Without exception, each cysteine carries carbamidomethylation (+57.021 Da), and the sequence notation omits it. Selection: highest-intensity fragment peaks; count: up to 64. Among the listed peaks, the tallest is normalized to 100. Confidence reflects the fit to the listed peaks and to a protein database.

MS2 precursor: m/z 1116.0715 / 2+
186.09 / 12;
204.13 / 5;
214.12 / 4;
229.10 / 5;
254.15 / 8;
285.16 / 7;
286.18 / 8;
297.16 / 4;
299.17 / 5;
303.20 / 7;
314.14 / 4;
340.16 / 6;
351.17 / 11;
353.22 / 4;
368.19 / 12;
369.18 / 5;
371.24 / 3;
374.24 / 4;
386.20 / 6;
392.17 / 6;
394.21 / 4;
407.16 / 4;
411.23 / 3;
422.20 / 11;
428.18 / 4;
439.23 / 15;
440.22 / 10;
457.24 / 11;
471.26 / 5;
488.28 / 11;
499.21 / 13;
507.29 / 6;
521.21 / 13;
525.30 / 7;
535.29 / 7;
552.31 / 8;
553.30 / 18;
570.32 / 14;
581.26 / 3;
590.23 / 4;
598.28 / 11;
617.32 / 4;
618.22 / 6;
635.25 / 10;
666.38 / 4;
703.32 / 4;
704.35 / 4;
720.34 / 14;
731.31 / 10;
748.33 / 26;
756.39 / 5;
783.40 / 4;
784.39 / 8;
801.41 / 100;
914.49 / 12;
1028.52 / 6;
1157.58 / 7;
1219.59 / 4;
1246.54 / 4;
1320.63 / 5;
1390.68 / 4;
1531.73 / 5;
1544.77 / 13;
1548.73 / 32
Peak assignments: none made
Matches: no confident match

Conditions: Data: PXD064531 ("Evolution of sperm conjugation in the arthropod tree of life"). Recorded for this sample: organism: Cuerna striata; material: spermatostyles (pooled from several males); extract: SDS-PAGE gel slice, in-gel tryptic digest; fraction: gel slice 3. The protease here was trypsin. Acquisition was done on Orbitrap Fusion Lumos.